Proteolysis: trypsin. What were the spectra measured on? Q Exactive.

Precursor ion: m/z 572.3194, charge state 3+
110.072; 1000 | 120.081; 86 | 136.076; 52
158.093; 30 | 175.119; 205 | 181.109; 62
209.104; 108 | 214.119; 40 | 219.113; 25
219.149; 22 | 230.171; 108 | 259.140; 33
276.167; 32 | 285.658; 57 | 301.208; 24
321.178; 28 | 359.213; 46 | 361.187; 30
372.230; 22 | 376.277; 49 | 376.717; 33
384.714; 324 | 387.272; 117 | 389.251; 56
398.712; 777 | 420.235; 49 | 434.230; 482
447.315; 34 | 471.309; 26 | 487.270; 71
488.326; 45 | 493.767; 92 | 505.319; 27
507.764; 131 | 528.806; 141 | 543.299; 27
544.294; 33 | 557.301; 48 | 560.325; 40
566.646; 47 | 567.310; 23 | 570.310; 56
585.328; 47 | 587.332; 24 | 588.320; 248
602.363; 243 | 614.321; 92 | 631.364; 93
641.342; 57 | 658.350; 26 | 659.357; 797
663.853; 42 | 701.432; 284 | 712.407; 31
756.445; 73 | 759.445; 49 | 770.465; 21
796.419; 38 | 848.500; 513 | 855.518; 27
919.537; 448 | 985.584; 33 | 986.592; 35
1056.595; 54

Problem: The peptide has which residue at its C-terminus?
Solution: R, arginine.

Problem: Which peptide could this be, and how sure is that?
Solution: [TMT6plex]-EQTAHAFVNVLTR
Assignment confidence: 99%

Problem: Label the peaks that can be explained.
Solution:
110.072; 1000 [immonium H] | 120.081; 86 [immonium F] | 136.076; 52 [?]
158.093; 30 [y1-NH3] | 175.119; 205 [y1] | 181.109; 62 [int. AH-CO]
209.104; 108 [int. AH] | 214.119; 40 [int. VN] | 219.113; 25 [int. AF]
219.149; 22 [?] | 230.171; 108 [tag ion] | 259.140; 33 [y2-NH3]
276.167; 32 [y2] | 285.658; 57 [?] | 301.208; 24 [?]
321.178; 28 [?] | 359.213; 46 [b1] | 361.187; 30 [int. FVN]
372.230; 22 [?] | 376.277; 49 [?] | 376.717; 33 [?]
384.714; 324 [?] | 387.272; 117 [?] | 389.251; 56 [y3]
398.712; 777 [b5²⁺] | 420.235; 49 [?] | 434.230; 482 [b6²⁺]
447.315; 34 [?] | 471.309; 26 [?] | 487.270; 71 [b2]
488.326; 45 [?] | 493.767; 92 [?] | 505.319; 27 [?]
507.764; 131 [b7²⁺] | 528.806; 141 [y9²⁺] | 543.299; 27 [?]
544.294; 33 [?] | 557.301; 48 [b8²⁺] | 560.325; 40 [a3]
566.646; 47 [precursor-NH3³⁺] | 567.310; 23 [?] | 570.310; 56 [b3-H2O]
585.328; 47 [?] | 587.332; 24 [?] | 588.320; 248 [b3]
602.363; 243 [y5] | 614.321; 92 [b9²⁺] | 631.364; 93 [a4]
641.342; 57 [b4-H2O] | 658.350; 26 [?] | 659.357; 797 [b4]
663.853; 42 [b10²⁺] | 701.432; 284 [y6] | 712.407; 31 [?]
756.445; 73 [?] | 759.445; 49 [?] | 770.465; 21 [?]
796.419; 38 [b5] | 848.500; 513 [y7] | 855.518; 27 [?]
919.537; 448 [y8] | 985.584; 33 [?] | 986.592; 35 [?]
1056.595; 54 [y9]

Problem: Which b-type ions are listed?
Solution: b1, b2, b3, b4, b5, b6, b7, b8, b9 and b10.

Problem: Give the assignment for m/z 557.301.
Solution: Ion: b8²⁺. m/z: 557.301. Corresponds to the first 8 residues (EQTAHAFV), charge 2+.

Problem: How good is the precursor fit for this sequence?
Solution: Computed m/z 572.3194, giving -0.1 ppm error.

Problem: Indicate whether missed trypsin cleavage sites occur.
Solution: There are none.